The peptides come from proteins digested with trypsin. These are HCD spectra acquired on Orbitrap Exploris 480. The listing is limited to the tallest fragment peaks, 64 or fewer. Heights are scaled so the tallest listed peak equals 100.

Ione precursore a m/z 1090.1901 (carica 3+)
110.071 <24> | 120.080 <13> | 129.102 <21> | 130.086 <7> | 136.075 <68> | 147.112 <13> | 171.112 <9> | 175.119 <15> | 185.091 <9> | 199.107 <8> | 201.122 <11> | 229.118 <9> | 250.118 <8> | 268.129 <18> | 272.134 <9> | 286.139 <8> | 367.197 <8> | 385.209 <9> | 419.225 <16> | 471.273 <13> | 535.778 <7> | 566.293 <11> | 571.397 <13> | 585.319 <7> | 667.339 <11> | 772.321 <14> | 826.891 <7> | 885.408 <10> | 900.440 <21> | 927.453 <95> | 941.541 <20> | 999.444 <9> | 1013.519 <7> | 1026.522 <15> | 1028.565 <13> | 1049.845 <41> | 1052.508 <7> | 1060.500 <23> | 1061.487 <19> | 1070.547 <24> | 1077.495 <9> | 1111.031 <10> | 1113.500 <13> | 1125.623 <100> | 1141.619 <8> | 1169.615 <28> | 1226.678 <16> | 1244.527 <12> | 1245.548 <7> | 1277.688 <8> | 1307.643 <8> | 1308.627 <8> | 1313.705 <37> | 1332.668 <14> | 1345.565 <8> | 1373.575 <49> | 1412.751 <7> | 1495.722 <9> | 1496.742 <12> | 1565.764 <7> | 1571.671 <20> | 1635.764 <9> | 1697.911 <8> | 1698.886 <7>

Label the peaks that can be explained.
y1 (175.119); TPS-H2O internal (268.129); b2 (272.134); TPS internal (286.139); PSTV internal (385.209); y9^2 (471.273); y5 (571.397); b7 (772.321); b8 (885.408); y9 (941.541); b9 (999.444); y10 (1028.565); b11 (1113.500); y11 (1125.623); y12 (1226.678); b12 (1244.527); y13 (1313.705); b13 (1373.575); b15 (1571.671); y17 (1697.911)

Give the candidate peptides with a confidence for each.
{"RDPSSNDINGGMEPTPSTVSTPSPSADLLGLR": 0.99}